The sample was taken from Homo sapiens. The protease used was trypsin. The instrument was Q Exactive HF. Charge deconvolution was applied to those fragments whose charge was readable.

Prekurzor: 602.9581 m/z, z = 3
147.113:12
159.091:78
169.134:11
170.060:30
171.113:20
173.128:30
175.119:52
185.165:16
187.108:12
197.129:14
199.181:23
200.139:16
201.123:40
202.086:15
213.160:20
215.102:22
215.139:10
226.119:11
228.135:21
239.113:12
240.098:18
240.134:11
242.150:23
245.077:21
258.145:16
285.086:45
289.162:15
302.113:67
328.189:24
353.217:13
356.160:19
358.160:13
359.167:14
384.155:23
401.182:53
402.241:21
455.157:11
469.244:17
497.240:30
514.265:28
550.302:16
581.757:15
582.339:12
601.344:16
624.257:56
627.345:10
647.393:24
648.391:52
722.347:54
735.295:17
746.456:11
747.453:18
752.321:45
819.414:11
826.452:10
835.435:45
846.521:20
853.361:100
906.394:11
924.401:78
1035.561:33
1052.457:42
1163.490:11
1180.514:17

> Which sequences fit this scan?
{"WDVLIQQATQC[Cysteinyl]LNR": 0.90}

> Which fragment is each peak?
* 159.09 = W immonium
* 175.12 = y1+
* 185.17 = int(VL-CO)
* 187.11 = int(DV-CO)
* 200.14 = int(LN-CO)
* 213.16 = int(VL)
* 215.10 = int(DV)
* 228.14 = int(LN)
* 242.15 = int(IQ)
* 289.16 = y2+
* 302.11 = b2+
* 401.18 = b3+
* 402.24 = y3+
* 514.27 = b4+
* 581.76 = y9-H2O++
* 624.26 = y4+
* 627.35 = b5+
* 735.30 = y5-NH3+
* 752.32 = y5+
* 853.36 = y6+
* 906.39 = y7-H2O+
* 924.40 = y7+
* 1052.46 = y8+
* 1163.49 = y9-NH3+
* 1180.51 = y9+

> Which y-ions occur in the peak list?
y1, y2, y3, y4, y5, y6, y7, y8 and y9.